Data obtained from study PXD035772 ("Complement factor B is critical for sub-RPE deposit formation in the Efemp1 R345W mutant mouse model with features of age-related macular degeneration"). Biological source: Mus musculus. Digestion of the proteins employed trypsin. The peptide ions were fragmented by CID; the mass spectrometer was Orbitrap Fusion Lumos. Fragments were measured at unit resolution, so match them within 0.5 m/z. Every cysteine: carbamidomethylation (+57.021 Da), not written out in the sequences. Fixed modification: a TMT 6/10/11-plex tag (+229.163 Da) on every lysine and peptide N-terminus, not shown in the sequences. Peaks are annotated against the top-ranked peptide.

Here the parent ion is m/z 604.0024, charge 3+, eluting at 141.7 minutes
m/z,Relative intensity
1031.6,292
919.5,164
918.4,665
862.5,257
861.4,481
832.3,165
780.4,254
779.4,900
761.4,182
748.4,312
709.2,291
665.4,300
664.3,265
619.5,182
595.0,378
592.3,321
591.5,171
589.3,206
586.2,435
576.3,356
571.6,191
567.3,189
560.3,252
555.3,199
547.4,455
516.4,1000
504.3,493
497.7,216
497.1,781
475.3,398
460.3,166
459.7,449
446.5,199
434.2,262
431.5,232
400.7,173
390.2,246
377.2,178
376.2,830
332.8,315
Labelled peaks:
  332.8 y3^2
  376.2 y1
  377.2 y1 isotope
  390.2 y4^2
  431.5 b6^2
  459.7 b7^2
  475.3 y6^2
  504.3 y2
  516.4 b8^2
  560.3 y8^2 or b3-H2O
  664.3 y3
  748.4 b5
  761.4 y4-H2O
  779.4 y4
  780.4 y4 isotope
  861.4 b6
  862.5 b6 isotope
  918.4 b7
  919.5 b7 isotope
  1031.6 b8
Best hit: YGQLGLGIDCQK (confidence 0.99)
Mods: only the fixed ones
Chemical formula: C74[13C]8H134N18[15N]2O23S
Calculated monoisotopic mass: 1808.9861 Da
Share of listed intensity explained: 59%
Cleavages seen: 7 of 11
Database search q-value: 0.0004